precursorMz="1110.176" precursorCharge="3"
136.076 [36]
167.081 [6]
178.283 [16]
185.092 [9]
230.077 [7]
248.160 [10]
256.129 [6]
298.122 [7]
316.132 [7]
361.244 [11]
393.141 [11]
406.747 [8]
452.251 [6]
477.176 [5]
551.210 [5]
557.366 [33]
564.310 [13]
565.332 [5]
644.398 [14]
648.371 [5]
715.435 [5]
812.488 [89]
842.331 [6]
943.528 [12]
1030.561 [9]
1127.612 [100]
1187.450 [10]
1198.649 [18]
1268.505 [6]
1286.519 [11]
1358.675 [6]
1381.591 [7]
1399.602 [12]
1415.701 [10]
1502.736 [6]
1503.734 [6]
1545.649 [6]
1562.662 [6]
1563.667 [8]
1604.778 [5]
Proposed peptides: {"NDYGTSGFSEEVLYYTSGC[Carbamidomethyl]APSMPASPVLTK": "99%"}
PTMs: carbamidomethylation on C19
Cleavages seen: 21 of 30
From protein: Fibronectin type-III domain-containing protein 3A (FNDC3A, Q9Y2H6)
Residues: 447-477
Observed mass: 3327.506 Da
Order not shown by the fragments: N1-D2, G4-T5, S6-F8, S9-E11, Y15-T16, P27-V28, T30-K31
Assignments: 136.076 immonium Y; 167.081 int PS-H2O; 185.092 int PS; 230.077 b2; 248.160 y2; 256.129 int APS; 298.122 int PSM-H2O; 316.132 int PSM; 361.244 y3; 393.141 b3; 406.747 y8^2; 452.251 int PASPV; 551.210 b5; 557.366 y5; 564.310 y11^2; 565.332 int PASPVL; 644.398 y6; 715.435 y7; 812.488 y8; 842.331 b8; 943.528 y9; 1030.561 y10; 1127.612 y11; 1187.450 b11; 1198.649 y12; 1268.505 b12-H2O; 1286.519 b12; 1358.675 y13; 1381.591 b13-H2O; 1399.602 b13; 1415.701 y14; 1502.736 y15; 1503.734 y15 13C; 1545.649 b14-NH3; 1562.662 b14; 1563.667 b14 13C

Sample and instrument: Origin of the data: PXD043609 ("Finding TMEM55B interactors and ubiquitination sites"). Species sampled: Homo sapiens. Sample details: strain: U2OS; material: cells; genotype: overexpression of TMEM55B-GFP; extract: GFP immunoprecipitation, gel bands. Protease used: trypsin. Spectra were acquired by HCD fragmentation; the instrument was Orbitrap Fusion Lumos.